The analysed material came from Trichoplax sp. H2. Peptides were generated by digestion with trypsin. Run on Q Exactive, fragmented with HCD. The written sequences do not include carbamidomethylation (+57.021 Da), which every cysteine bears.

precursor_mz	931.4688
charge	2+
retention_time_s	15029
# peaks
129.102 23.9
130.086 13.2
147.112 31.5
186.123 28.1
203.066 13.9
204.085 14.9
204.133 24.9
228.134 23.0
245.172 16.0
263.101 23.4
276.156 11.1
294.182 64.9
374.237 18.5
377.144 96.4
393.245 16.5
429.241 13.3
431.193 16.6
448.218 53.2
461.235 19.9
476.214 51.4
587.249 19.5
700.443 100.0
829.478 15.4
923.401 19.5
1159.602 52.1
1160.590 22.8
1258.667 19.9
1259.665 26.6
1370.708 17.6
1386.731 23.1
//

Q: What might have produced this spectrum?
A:
1. FDNVQVNTDEPPLVFK - 99%

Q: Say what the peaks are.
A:
  147.112 y1
  294.182 y2
  393.245 y3
  700.443 y6
  829.478 y7
  1159.602 y10
  1258.667 y11
  1386.731 y12
  263.101 b2
  377.144 b3
  476.214 b4
  129.102 y1-18
  130.086 y1-17
  587.249 b5-17
  448.218 a4
  228.134 int. VQ
  1259.665 y11 13C

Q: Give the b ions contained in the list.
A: b2, b3 and b4.

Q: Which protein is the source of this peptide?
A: Ubiquitin carboxyl-terminal hydrolase (TRIADDRAFT_50530, B3S1G1, Trichoplax adhaerens), residues 15 to 30.